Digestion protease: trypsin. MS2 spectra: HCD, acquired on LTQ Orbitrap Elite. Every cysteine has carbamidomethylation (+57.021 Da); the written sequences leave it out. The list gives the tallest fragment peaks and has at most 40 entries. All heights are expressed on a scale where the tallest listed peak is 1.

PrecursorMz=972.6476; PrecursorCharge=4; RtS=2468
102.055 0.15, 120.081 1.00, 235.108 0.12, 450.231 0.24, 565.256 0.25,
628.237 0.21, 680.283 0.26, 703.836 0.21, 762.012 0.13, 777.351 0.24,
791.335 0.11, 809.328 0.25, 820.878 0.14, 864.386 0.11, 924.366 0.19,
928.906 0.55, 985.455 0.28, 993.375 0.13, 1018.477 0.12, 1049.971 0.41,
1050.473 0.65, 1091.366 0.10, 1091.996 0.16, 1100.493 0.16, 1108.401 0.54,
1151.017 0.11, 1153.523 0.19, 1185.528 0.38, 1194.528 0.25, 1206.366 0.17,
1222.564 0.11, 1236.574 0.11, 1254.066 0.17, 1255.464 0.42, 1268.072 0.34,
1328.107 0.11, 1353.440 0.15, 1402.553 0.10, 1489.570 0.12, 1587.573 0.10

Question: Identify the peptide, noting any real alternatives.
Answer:
1) RREPGGYDSSSTLM[+15.9949]SSELETTSFFDS[+79.9663]DEDDSTSR | 99%

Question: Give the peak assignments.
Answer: 450.231: y4 | 565.256: y5 | 680.283: y6 | 809.328: y7 | 924.366: y8 | 1091.366: y9 | 1206.366: y10 | 1353.440: y11 | 1587.573: y13 | 1018.477: b9 | 703.836: b13++ | 777.351: b14++ | 820.878: b15++ | 864.386: b16++ | 928.906: b17++ | 985.455: b18++ | 1049.971: b19++ | 1100.493: b20++ | 1151.017: b21++ | 1194.528: b22++ | 1268.072: b23++ | 993.375: y9-H3PO4 | 1108.401: y10-H3PO4 | 1255.464: y11-H3PO4 | 628.237: y11-H3PO4++ | 1402.553: y12-H3PO4 | 1489.570: y13-H3PO4 | 1091.996: b20-NH3++ | 1185.528: b22-H2O++ | 235.108: int(SF) | 102.055: imm. E | 120.081: imm. F | 1050.473: b19++ isotope

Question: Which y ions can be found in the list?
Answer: y4, y5, y6, y7, y8, y9, y10, y11 and y13.

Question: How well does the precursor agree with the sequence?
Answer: Theoretical m/z 972.6482; mass error -0.6 ppm.